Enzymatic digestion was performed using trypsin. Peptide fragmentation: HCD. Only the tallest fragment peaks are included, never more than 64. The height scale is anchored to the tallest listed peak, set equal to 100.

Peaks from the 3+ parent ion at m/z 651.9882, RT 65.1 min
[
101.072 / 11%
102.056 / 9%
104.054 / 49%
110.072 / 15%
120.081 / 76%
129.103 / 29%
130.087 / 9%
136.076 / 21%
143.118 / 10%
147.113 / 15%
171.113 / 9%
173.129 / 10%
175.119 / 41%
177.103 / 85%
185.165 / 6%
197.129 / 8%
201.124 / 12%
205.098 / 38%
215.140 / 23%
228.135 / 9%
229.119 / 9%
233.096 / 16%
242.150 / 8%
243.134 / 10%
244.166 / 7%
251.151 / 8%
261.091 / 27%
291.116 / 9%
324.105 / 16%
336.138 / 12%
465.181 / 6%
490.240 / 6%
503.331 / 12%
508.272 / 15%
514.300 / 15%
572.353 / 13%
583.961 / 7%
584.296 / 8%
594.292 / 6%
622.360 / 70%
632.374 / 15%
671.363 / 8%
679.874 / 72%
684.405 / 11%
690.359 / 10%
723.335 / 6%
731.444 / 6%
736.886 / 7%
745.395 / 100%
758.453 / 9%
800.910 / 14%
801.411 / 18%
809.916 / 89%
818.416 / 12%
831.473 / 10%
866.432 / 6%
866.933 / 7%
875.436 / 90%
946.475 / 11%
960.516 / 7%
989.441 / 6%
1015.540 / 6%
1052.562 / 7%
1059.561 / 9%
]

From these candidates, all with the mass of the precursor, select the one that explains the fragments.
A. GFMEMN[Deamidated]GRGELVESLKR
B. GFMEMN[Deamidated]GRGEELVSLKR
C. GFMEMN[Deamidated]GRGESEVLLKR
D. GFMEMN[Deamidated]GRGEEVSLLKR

A - GFMEMN[Deamidated]GRGELVESLKR. How many b and y ions does each candidate match? 12 for A, 10 for B, 9 for C and 9 for D.

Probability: 0.99
Assigned peaks:
745.40 → y13^2+
875.44 → y15^2+
809.92 → y14^2+
177.10 → a2
120.08 → immonium F
679.87 → y12^2+
622.36 → y11^2+
104.05 → immonium M
175.12 → y1
205.10 → b2
261.09 → internal ME
215.14 → internal EL-CO
801.41 → y14-H2O^2+ isotope
233.10 → internal ME-CO
632.37 → y5
800.91 → y14-H2O^2+
336.14 → b3
201.12 → internal SL
503.33 → y4
243.13 → internal EL
173.13 → internal SL-CO
229.12 → internal VE
102.06 → immonium E
584.30 → y15^3+ isotope
671.36 → y12-NH3^2+
736.89 → y13-NH3^2+
866.93 → y15-H2O^2+ isotope
583.96 → y15^3+
465.18 → b4
731.44 → y6
866.43 → y15-H2O^2+